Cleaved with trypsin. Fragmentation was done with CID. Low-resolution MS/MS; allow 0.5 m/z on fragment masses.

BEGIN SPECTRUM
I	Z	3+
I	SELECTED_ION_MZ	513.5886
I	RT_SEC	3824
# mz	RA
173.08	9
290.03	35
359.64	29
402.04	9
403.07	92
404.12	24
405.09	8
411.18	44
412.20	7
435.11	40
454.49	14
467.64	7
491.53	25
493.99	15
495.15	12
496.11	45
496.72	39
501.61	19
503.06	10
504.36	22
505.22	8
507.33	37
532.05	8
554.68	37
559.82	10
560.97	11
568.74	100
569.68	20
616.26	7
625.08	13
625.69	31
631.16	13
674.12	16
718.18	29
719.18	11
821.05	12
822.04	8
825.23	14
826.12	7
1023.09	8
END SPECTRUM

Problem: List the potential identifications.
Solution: AKFEELCSDLLDR
Probability correct: 99%

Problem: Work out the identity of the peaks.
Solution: 290.03: y2, 359.64: y6++ or b6++, 402.04: b7-H2O++ or y7-H2O++, 403.07: y3, 404.12: y3 M+1, 411.18: y7++ or b7++, 454.49: b8++, 467.64: y8++, 503.06: b9-H2O++, 507.33: p-H2O+++, 532.05: y9++, 559.82: b10-H2O++, 568.74: b10++, 616.26: b11-H2O++, 625.69: b11++, 631.16: y5, 674.12: b12-NH3++ or b12-H2O++, 718.18: y6 or b6, 1023.09: b9

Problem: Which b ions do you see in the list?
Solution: b8, b9, b10 and b11.

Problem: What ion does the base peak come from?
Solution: That peak, m/z 568.74, is b10++: the first 10 residues (AKFEELCSDL), charge 2+.

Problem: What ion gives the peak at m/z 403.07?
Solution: What appears at m/z 403.07 is y3, namely the last 3 residues (LDR), charge 1+.

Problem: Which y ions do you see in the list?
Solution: y2, y3, y5, y8 and y9.